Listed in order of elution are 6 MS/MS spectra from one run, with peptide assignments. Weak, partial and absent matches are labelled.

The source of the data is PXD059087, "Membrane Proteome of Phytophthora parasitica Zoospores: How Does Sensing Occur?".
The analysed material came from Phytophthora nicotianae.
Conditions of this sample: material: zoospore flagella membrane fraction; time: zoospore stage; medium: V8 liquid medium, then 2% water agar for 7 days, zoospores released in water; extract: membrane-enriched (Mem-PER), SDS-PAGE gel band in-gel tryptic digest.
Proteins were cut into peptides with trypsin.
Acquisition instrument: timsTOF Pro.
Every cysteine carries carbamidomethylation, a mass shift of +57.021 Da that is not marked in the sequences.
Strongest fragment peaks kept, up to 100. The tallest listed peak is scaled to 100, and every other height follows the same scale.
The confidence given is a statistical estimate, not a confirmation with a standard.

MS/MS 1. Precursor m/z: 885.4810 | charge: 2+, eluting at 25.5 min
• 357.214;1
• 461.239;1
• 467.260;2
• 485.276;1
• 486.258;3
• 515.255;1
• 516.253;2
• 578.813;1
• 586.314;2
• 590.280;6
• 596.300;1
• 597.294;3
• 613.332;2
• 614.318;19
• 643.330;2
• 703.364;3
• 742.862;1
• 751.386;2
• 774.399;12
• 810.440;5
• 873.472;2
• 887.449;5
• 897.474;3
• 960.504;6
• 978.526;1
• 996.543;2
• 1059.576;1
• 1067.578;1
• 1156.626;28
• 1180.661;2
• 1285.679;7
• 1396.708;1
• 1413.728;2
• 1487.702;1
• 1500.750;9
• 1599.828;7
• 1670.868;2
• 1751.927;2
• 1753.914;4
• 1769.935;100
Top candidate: VAVSQQ(deam)PVSVAIEADQK
Match confidence: strong
Modifications: deamidation on Q6 | Formula: C76H128N20O28 | Mass error: +15.1 ppm | Intensity explained: 90%
Explained peaks:
357.214,b4
461.239,y4
467.260,b5-18
485.276,b5
578.813,y11^2+
590.280,y5
596.300,b6-18
597.294,b6-17
614.318,b6
643.330,y12^2+
703.364,y6
774.399,y7
810.440,b8
873.472,y8
897.474,b9
960.504,y9
978.526,b10-18
996.543,b10
1059.576,y10
1067.578,b11
1156.626,y11
1180.661,b12
1285.679,y12
1396.708,y13-17
1413.728,y13
1500.750,y14
1599.828,y15
1670.868,y16
1769.935,parent

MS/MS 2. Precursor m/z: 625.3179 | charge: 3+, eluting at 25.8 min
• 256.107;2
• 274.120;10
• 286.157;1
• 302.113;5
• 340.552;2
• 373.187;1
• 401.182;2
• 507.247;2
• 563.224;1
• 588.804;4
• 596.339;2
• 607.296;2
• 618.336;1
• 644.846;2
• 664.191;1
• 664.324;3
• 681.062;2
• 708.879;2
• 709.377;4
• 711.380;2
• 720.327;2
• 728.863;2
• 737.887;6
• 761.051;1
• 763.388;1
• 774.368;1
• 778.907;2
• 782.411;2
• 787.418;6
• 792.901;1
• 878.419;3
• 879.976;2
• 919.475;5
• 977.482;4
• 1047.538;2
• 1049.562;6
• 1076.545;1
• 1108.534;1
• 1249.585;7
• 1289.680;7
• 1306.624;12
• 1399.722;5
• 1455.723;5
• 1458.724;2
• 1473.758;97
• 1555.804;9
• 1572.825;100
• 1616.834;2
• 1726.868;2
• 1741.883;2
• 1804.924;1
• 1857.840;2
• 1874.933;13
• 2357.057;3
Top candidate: N(deam)WVGQIQQHADVHVNK
Match confidence: strong
Modifications: deamidation on N1 | Formula: C82H124N26O25 | Mass error: +4.7 ppm | Intensity explained: 68% | From protein: Ras-related protein Rab-1 (AM587_10017679, W2GLB2)
Explained peaks:
274.120,a2
286.157,internal-WV
302.113,b2
373.187,a3
401.182,b3
644.846,y11^2+
708.879,y12^2+
711.380,y6
728.863,y13-17^2+
782.411,y7
919.475,y8
1047.538,y9
1399.722,y12-17
1473.758,y13
1555.804,y14-17
1572.825,y14
1741.883,y15-17

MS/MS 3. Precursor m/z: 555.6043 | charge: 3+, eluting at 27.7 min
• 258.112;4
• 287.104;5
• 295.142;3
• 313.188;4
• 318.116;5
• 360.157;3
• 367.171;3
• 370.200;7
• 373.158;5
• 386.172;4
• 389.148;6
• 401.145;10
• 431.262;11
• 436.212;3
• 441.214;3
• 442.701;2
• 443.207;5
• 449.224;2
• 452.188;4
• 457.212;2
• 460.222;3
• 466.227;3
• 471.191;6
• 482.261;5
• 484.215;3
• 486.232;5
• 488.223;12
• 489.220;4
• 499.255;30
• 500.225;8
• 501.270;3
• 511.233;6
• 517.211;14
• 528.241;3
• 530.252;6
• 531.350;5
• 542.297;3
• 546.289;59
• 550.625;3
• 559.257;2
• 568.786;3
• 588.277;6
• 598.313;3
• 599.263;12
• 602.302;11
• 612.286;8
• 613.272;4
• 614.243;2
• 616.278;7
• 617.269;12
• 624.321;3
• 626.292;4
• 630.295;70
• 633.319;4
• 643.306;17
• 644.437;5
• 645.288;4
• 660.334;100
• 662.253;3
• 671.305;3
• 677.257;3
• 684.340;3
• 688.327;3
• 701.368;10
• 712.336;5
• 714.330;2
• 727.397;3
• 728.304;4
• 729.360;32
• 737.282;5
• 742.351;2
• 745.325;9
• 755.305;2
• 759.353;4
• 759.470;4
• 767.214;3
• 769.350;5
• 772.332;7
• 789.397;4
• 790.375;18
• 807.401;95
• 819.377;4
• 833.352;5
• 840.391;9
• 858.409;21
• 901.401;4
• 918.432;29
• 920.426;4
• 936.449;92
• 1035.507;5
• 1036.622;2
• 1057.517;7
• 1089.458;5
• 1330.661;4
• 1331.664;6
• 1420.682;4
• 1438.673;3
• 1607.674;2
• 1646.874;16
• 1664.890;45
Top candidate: IQAGEMVEFNN(deam)GNIK
Match confidence: very strong
Modifications: deamidation on N11 | Formula: C71H113N19O25S | Mass error: +2.1 ppm | Intensity explained: 62% | From protein: ATP synthase subunit alpha (atp1, A0A222AK68)
Explained peaks:
313.188,b3
360.157,internal-EMV
389.148,internal-AGEM
401.145,internal-NN(deam)GN
431.262,y4
499.255,b5
546.289,y5
602.302,a6
612.286,b6-18
613.272,b6-17
630.295,b6
643.306,y6-17
660.334,y6
701.368,a7
712.336,y13^2+
729.360,b7
790.375,y7-17
807.401,y7
840.391,b8-18
858.409,b8
918.432,y8-18
936.449,y8
1035.507,y9

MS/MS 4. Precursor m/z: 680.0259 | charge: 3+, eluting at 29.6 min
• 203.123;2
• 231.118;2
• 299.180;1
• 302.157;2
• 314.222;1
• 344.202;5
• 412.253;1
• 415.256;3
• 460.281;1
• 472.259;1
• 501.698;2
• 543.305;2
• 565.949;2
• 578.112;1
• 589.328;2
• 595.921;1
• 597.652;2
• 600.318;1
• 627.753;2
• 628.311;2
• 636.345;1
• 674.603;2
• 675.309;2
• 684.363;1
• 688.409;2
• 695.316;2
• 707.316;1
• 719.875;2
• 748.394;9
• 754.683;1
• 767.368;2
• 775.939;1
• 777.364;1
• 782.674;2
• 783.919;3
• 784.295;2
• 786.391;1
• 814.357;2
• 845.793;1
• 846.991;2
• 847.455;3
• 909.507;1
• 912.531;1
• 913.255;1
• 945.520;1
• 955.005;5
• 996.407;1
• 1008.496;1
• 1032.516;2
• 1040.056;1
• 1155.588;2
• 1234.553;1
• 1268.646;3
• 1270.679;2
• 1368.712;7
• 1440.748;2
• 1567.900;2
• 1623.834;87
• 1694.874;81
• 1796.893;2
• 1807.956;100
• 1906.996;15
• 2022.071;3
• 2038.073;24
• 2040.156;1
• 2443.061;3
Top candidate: MVIAGAGAVDHSQLVELAQ(deam)K
Match confidence: strong
Modifications: deamidation on Q19 | Formula: C88H148N24O29S | Mass error: -0.3 ppm | Intensity explained: 80% | From protein: mitochondrial processing peptidase (AM587_10010230, W2LCI8)
Explained peaks:
203.123,a2
231.118,b2
344.202,b3
460.281,y4
472.259,b5
543.305,b6
589.328,y5
600.318,b7
636.345,y19^3+
684.363,y12^2+
719.875,y13^2+
748.394,y14^2+
783.919,y15^2+
945.520,y19-17^2+
1268.646,y11
1623.834,y16
1694.874,y17
1807.956,y18
1906.996,y19
2038.073,parent

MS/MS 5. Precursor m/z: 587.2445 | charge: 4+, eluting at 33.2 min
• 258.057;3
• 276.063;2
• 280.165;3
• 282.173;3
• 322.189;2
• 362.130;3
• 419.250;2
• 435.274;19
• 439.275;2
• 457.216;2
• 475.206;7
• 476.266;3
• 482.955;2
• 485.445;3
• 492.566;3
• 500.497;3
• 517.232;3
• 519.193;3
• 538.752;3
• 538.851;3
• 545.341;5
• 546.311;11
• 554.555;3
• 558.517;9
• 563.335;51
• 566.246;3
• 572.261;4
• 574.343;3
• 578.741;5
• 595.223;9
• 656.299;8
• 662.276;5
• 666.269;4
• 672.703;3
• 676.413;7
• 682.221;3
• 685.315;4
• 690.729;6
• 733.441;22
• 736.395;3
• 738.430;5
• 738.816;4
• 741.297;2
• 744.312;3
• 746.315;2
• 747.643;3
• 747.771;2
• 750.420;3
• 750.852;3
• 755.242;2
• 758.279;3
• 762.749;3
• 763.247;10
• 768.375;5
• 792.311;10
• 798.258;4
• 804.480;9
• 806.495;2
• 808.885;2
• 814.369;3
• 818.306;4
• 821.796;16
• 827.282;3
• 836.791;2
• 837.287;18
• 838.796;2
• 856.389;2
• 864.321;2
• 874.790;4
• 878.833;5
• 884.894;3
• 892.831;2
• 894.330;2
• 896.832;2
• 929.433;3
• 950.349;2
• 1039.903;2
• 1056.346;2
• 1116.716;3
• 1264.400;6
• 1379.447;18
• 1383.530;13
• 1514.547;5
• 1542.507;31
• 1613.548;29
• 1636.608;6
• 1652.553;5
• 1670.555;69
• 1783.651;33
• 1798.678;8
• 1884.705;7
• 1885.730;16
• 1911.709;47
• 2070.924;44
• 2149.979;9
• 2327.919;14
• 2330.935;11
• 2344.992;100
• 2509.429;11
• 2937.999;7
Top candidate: DCSEKNDEYEAYAGLQLFR with a calcium ion in place of two protons (+37.947 Da); the site is not settled
Match confidence: strong
Explained peaks:
258.057,b2-18
276.063,b2
282.173,y4^2+
322.189,y2
435.274,y3
546.311,y4-17
563.335,y4
676.413,y5
733.441,y6
744.312,y18^3+
762.749,b12-18^2+
763.247,b12-17^2+
804.480,y7
827.282,b14-17^2+
1379.447,b11
1542.507,b12
1613.548,b13
1652.553,b14-18
1670.555,b14
1783.651,b15
1911.709,b16
2070.924,y17

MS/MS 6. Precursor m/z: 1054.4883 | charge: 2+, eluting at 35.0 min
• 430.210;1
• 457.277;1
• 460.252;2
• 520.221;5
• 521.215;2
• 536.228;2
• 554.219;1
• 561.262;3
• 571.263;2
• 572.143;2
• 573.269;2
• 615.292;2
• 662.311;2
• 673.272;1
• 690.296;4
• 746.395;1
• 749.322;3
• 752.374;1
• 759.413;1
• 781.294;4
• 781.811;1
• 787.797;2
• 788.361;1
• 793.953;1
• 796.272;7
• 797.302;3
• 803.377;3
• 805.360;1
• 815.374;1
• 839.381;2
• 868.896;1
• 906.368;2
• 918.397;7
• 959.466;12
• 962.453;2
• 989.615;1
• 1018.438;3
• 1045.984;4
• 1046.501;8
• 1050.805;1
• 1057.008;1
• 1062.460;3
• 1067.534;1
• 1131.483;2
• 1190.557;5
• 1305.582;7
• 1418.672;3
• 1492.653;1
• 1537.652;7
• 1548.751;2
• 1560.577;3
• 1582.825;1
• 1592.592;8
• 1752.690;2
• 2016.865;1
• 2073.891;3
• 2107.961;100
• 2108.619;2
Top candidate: ANMLMQ(deam)LDGSSPICEDIGR
Match confidence: moderate
Other candidates: AN(deam)MLMQLDGSSPICEDIGR, very weak
Explained peaks, assuming the first:
430.210,b4
460.252,y4
561.262,b5
673.272,b6-17
690.296,b6
749.322,y6
803.377,b7
918.397,b8
959.466,y8
1045.984,parent-17^2+
1046.501,y9
1062.460,b10
1131.483,b11-18
1190.557,y11
1305.582,y12
1418.672,y13
2107.961,parent